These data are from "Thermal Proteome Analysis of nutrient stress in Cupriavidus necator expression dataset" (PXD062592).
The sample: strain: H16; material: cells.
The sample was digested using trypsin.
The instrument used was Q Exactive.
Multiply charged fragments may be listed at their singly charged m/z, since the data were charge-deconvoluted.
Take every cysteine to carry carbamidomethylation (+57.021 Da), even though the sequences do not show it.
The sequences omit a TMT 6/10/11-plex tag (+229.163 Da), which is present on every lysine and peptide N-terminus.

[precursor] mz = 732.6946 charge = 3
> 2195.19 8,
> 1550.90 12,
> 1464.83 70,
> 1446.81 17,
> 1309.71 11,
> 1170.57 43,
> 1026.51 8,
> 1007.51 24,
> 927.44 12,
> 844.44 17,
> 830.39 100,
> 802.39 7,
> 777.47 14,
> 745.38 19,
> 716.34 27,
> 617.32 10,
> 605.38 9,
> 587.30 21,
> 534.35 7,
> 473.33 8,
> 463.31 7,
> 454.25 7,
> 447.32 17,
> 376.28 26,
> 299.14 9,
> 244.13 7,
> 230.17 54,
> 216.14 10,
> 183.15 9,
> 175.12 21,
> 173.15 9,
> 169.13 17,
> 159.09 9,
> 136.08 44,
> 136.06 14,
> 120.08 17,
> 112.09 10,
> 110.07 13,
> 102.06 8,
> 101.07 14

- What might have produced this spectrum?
  QNDENPVYYVQYAHAR, probability 99%

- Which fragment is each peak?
  830.39 is b_5; 230.17 is tag ion; 136.08 is imm. Y; 1170.57 is y_9; 716.34 is b_4; 1007.51 is y_8; 587.30 is b_3; 175.12 is y_1; 745.38 is y_6; 844.44 is y_7; 101.07 is imm. Q; 110.07 is imm. H; 927.44 is b_6; 617.32 is y_5; 112.09 is imm. R-NH3; 1026.51 is b_7; 102.06 is imm. E; 454.25 is y_4; 802.39 is a_5

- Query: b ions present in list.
  b3, b4, b5, b6 and b7.

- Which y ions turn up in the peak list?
  y1, y4, y5, y6, y7, y8 and y9.

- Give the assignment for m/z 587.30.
  Assignment for m/z 587.30: b_3, i.e. the first 3 residues (QND), charge 1+.

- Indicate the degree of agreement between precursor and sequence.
  The calculated m/z comes out at 732.6939, for an error of +1.0 ppm.